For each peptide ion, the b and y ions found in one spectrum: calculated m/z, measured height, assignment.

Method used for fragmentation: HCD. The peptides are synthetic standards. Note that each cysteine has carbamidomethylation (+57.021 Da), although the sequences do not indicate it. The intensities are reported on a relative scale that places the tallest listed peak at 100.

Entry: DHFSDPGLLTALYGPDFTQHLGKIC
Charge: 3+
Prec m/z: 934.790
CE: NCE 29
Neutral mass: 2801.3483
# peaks
179.05(100) [y_1]
253.09(27) [b_2]
292.13(24) [y_2]
400.16(15) [b_3]
477.25(18) [y_4]
487.19(8) [b_4]
491.74(11) [b_9²⁺]
542.26(21) [b_10²⁺]
577.78(10) [b_11²⁺]
590.33(8) [y_5]
602.22(30) [b_5]
658.33(21) [y_11²⁺]
686.84(24) [y_12²⁺]
727.39(10) [y_6]
756.29(9) [b_7]
768.37(19) [y_13²⁺]
869.38(21) [b_8]
982.46(12) [b_9]
1083.51(9) [b_10]
1101.07(27) [y_20²⁺]
1154.55(23) [b_11]
1267.63(19) [b_12]
1275.64(11) [y_23²⁺]
1315.65(26) [y_11]
1372.67(44) [y_12]
1487.72(11) [b_14]
1535.73(28) [y_13]

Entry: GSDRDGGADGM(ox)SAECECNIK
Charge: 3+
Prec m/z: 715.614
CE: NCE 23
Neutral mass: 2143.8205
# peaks
147.11(14) [y_1]
260.20(5) [y_2]
374.24(7) [y_3]
412.18(9) [y_6²⁺]
444.68(5) [b_10²⁺]
476.70(7) [y_7²⁺]
512.22(7) [y_8²⁺]
518.19(26) [b_11²⁺]
531.22(3) [b_5]
534.27(13) [y_4]
555.73(13) [y_9²⁺]
561.71(20) [b_12²⁺]
597.23(26) [b_13²⁺]
629.25(7) [y_10²⁺]
645.26(1) [b_7]
657.76(9) [y_11²⁺]
661.75(24) [b_14²⁺]
663.31(12) [y_5]
716.30(100) [b_8]
741.76(7) [b_15²⁺]
779.30(1) [y_14²⁺]
806.29(8) [b_16²⁺]
823.34(42) [y_6]
831.32(12) [b_9]
886.30(5) [b_17²⁺]
888.34(7) [b_10]
943.32(4) [b_18²⁺]
952.39(56) [y_7]
999.86(16) [b_19²⁺]
1000.89(8) [y_18²⁺]
1023.42(20) [y_8]
1035.38(10) [b_11]
1110.46(23) [y_9]
1122.41(3) [b_12]
1193.45(5) [b_13]
1322.49(4) [b_14]

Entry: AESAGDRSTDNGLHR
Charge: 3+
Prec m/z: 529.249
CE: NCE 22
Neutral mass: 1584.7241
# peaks
175.12(1) [y_1]
201.09(24) [b_2]
288.12(3) [b_3]
298.67(3) [y_5²⁺]
312.18(1) [y_2]
356.18(1) [y_6²⁺]
359.16(1) [b_4]
406.70(1) [y_7²⁺]
425.26(1) [y_3]
482.28(1) [y_4]
495.71(1) [b_10²⁺]
528.27(1) [y_9²⁺]
552.73(1) [b_11²⁺]
581.24(1) [b_12²⁺]
585.78(2) [y_10²⁺]
596.33(2) [y_5]
614.29(15) [y_11²⁺]
649.81(11) [y_12²⁺]
693.33(100) [y_13²⁺]
706.31(1) [b_14²⁺]
711.35(1) [y_6]
757.85(4) [y_14²⁺]
990.41(1) [b_10]

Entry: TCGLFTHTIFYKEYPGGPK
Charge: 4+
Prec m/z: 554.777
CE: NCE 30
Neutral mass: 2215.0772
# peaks
147.11(18) [y_1]
228.13(12) [y_5²⁺]
244.17(13) [y_2]
262.09(35) [b_2]
319.11(9) [b_3]
358.21(5) [y_4]
409.19(6) [b_7²⁺]
438.23(16) [y_8²⁺]
455.26(50) [y_5]
459.71(6) [b_8²⁺]
512.93(10) [y_13³⁺]
519.77(6) [y_9²⁺]
546.62(14) [y_14³⁺]
593.30(18) [y_10²⁺]
595.64(33) [y_15³⁺]
618.32(32) [y_6]
633.33(11) [y_16³⁺]
649.84(8) [y_11²⁺]
652.34(100) [y_17³⁺]
700.37(39) [y_12²⁺]
705.68(30) [y_18³⁺]
747.37(54) [y_7]
768.90(21) [y_13²⁺]
819.42(32) [y_14²⁺]
875.46(17) [y_8]
892.95(27) [y_15²⁺]
1038.53(9) [y_9]
1185.59(7) [y_10]

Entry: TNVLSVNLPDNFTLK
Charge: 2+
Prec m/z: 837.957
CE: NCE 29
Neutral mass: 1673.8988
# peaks
147.11(10) [y_1]
216.10(100) [b_2]
260.20(6) [y_2]
315.17(94) [b_3]
361.24(7) [y_3]
428.25(12) [b_4]
508.31(5) [y_4]
515.28(8) [b_5]
614.35(4) [b_6]
622.36(10) [y_5]
624.34(4) [y_11²⁺]
728.39(6) [b_7]
737.38(3) [y_6]
834.44(91) [y_7]
841.48(10) [b_8]
947.52(20) [y_8]
1061.56(49) [y_9]
1160.63(15) [y_10]
1247.66(47) [y_11]
1360.75(19) [y_12]

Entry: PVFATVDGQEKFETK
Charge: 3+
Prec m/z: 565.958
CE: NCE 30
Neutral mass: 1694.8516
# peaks
147.11(19) [y_1]
197.13(53) [b_2]
248.16(29) [y_2]
344.20(11) [b_3]
377.20(4) [y_3]
415.23(6) [b_4]
483.75(18) [y_8²⁺]
516.28(5) [b_5]
524.27(10) [y_4]
541.26(14) [y_9²⁺]
590.80(10) [y_10²⁺]
615.35(1) [b_6]
641.32(38) [y_11²⁺]
652.37(8) [y_5]
660.34(2) [b_12²⁺]
676.84(32) [y_12²⁺]
724.86(2) [b_13²⁺]
730.38(4) [b_7]
750.37(100) [y_13²⁺]
781.41(9) [y_6]
799.91(21) [y_14²⁺]
909.47(2) [y_7]
966.49(21) [y_8]
1081.52(29) [y_9]
1180.58(10) [y_10]
1281.63(5) [y_11]
1352.67(2) [y_12]

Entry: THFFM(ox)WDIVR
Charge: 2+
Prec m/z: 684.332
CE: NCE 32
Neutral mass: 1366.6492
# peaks
175.12(12) [y_1]
239.11(100) [b_2]
274.19(4) [y_2]
386.18(39) [b_3]
387.27(18) [y_3]
502.30(7) [y_4]
533.25(3) [b_4]
565.28(1) [y_8²⁺]
633.81(20) [y_9²⁺]
680.29(2) [b_5]
688.38(14) [y_5]
835.41(9) [y_6]
981.39(3) [b_7]
982.48(28) [y_7]
1094.48(1) [b_8]
1129.55(53) [y_8]
1193.54(1) [b_9]

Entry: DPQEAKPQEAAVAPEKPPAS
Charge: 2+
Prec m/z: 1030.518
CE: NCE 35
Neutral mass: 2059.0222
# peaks
106.05(1) [y_1]
177.09(1) [y_2]
213.09(2) [b_2]
274.14(16) [y_3]
341.15(5) [b_3]
371.19(100) [y_4]
470.19(13) [b_4]
499.29(5) [y_5]
541.23(13) [b_5]
547.76(1) [b_10²⁺]
583.28(1) [b_11²⁺]
628.33(1) [y_6]
632.81(1) [b_12²⁺]
669.32(2) [b_6]
696.36(1) [y_14²⁺]
725.38(6) [y_7]
760.41(1) [y_15²⁺]
766.37(1) [b_7]
795.93(1) [y_16²⁺]
796.42(3) [y_8]
860.45(1) [y_17²⁺]
893.95(1) [b_17²⁺]
894.43(1) [b_8]
895.49(1) [y_9]
924.48(1) [y_18²⁺]
966.53(1) [y_10]
973.00(2) [y_19²⁺]
978.00(1) [b_19²⁺]
1023.47(1) [b_9]
1037.56(1) [y_11]
1094.51(1) [b_10]
1165.55(1) [b_11]
1264.62(1) [b_12]
1335.65(1) [b_13]
1391.72(1) [y_14]

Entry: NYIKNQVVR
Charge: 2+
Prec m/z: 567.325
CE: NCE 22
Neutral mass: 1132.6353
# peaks
175.12(21) [y_1]
274.19(9) [y_2]
278.11(71) [b_2]
372.23(6) [y_6²⁺]
373.26(9) [y_3]
391.20(60) [b_3]
428.77(63) [y_7²⁺]
501.31(8) [y_4]
510.30(33) [y_8²⁺]
519.29(4) [b_4]
615.36(70) [y_5]
743.45(100) [y_6]
856.54(68) [y_7]
860.46(4) [b_7]
959.53(12) [b_8]

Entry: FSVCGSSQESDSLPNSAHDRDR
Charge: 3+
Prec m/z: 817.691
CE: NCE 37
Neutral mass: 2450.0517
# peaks
175.12(63) [y_1]
235.11(47) [b_2]
446.25(10) [y_3]
534.25(42) [y_9²⁺]
634.31(100) [y_11²⁺]
735.34(34) [y_13²⁺]
799.86(19) [y_14²⁺]
863.89(13) [y_15²⁺]
907.41(28) [y_16²⁺]
950.92(28) [y_17²⁺]
970.44(15) [y_8]
979.43(94) [y_18²⁺]
1059.45(60) [y_19²⁺]
1152.50(13) [y_21²⁺]

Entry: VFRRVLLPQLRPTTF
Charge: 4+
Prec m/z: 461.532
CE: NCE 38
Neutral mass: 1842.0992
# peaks
166.09(100) [y_1]
247.14(1) [b_2]
267.13(6) [y_2]
280.18(16) [b_4²⁺]
329.71(8) [b_5²⁺]
386.25(24) [b_6²⁺]
403.25(1) [b_3]
442.80(48) [b_7²⁺]
460.30(26) [b_11³⁺]
491.32(4) [b_8²⁺]
492.65(7) [b_12³⁺]
526.33(7) [b_13³⁺]
555.35(34) [b_9²⁺]
560.01(4) [b_14³⁺]
611.89(9) [b_10²⁺]
689.94(2) [b_11²⁺]
734.42(4) [y_6]

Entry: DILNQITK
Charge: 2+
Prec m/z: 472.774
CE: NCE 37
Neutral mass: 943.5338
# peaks
147.11(42) [y_1]
229.12(47) [b_2]
248.16(49) [y_2]
361.24(37) [y_3]
489.30(19) [y_4]
603.35(55) [y_5]
716.43(100) [y_6]

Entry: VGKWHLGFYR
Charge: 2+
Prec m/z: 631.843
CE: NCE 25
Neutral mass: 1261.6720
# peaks
175.12(13) [y_1]
285.19(33) [b_3]
338.18(9) [y_2]
396.71(3) [y_6²⁺]
471.27(56) [b_4]
485.25(4) [y_3]
489.75(16) [y_7²⁺]
542.27(55) [y_4]
553.80(53) [y_8²⁺]
582.31(59) [y_9²⁺]
608.33(36) [b_5]
655.36(58) [y_5]
721.41(38) [b_6]
778.44(3) [b_7]
792.42(100) [y_6]
925.50(3) [b_8]
978.49(96) [y_7]
1088.57(10) [b_9]
1106.59(4) [y_8]